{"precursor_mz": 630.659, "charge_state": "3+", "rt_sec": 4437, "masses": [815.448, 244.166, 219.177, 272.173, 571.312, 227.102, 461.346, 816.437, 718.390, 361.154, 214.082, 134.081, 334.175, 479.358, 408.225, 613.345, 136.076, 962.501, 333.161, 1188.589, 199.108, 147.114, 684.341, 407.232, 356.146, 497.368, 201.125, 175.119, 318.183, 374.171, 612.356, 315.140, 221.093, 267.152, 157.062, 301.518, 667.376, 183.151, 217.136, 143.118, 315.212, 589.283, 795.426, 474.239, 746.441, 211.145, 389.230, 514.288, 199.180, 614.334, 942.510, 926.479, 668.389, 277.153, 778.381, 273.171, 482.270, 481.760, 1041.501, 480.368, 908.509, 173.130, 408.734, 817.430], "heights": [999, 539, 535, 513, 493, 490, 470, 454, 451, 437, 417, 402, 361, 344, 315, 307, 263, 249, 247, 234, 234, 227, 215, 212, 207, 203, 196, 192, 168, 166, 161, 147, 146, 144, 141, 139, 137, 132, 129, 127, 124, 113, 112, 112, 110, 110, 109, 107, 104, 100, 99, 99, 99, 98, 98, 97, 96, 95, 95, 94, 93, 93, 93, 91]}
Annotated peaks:
b1	157.062
y1	175.119
b2	214.082
y2	272.173
y5-H2O²⁺	277.153
internal GFI	318.183
a3	333.161
b3	361.154
internal PEF	374.171
y7²⁺	408.225
b4	474.239
y8²⁺	481.760
y5	571.312
b6-H2O	684.341
y6	718.390
y7	815.448
y8	962.501
y10	1188.589
Top hit: [Formyl]-QGFIDLPEFPFGLEPR, probability 90%
Modified residues: formylation on the N-terminus
Calculated mass: 1888.9360 Da
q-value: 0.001
From protein: Betaine--homocysteine S-methyltransferase 1 (BHMT, Q93088)
Protein positions: 259-274
Taxon: Homo sapiens
Order not shown by the fragments: D5-L6, P7-E8, G12-E14

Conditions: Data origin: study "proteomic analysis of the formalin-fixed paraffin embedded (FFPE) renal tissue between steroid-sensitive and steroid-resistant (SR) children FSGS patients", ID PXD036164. Material from Homo sapiens was analysed. Sample conditions: material: kidney biopsy, formalin-fixed paraffin-embedded; clinical group: focal segmental glomerulosclerosis (children). Proteins were proteolysed with trypsin. Run on Q Exactive HF, fragmented with HCD.